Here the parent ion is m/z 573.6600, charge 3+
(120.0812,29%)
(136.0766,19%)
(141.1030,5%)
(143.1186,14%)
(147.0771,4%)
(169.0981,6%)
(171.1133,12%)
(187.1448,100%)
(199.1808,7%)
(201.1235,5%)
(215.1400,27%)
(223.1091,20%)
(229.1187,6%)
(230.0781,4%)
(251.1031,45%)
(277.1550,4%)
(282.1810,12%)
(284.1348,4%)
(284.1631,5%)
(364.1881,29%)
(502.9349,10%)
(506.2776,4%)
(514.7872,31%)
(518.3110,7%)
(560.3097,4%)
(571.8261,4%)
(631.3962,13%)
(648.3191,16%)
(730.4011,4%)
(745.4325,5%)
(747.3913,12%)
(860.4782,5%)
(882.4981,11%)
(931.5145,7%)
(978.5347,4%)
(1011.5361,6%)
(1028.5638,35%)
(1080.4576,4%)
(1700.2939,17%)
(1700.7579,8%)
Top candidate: TLSYLLPAIVHINHQ
Confidence: very strong, 99%
Mods: none
Molecular formula: C80H127N21O21
Error: +3.9 ppm
Intensity explained: 75%
From protein: Probable ATP-dependent RNA helicase DDX5 (DDX5, P17844)
Protein positions: 145-159
Organism: Homo sapiens
Precursor neutral mass: 1717.958 Da
Order not fixed by the main ion series: T1-L2, S3-L6, H11-N13
Interpreted peaks: y1 +Q (147.0771) | y2 +H (284.1348) | y5 +HIN (648.3191) | y6 +V (747.3913) | y7 +I (860.4782) | y8 +A (931.5145) | y9 +P (1028.5638) | y9^2+ (514.7872) | b2 +TL (215.1400) | y9-NH3 (1011.5361) | y9-NH3^2+ (506.2776) | b3-H2O (284.1631) | b5-H2O (560.3097) | a2 (187.1448) | int PA-CO (141.1030) | int PA (169.0981) | int LS (201.1235) | int SY-CO (223.1091) | int SY (251.1031) | int YL (277.1550) | int LPA (282.1810) | int LSY (364.1881) | int PAIVH (518.3110) | int PAIVHI (631.3962) | imm(Y) (136.0766)

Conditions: Organism of origin: Homo sapiens. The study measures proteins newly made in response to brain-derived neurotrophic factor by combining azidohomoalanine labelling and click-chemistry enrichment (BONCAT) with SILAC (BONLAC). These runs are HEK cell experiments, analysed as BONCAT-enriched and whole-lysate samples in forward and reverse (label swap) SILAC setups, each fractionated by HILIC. The sample: material: cultured cells; fraction: HILIC fraction 07. The data were collected using HCD fragmentation.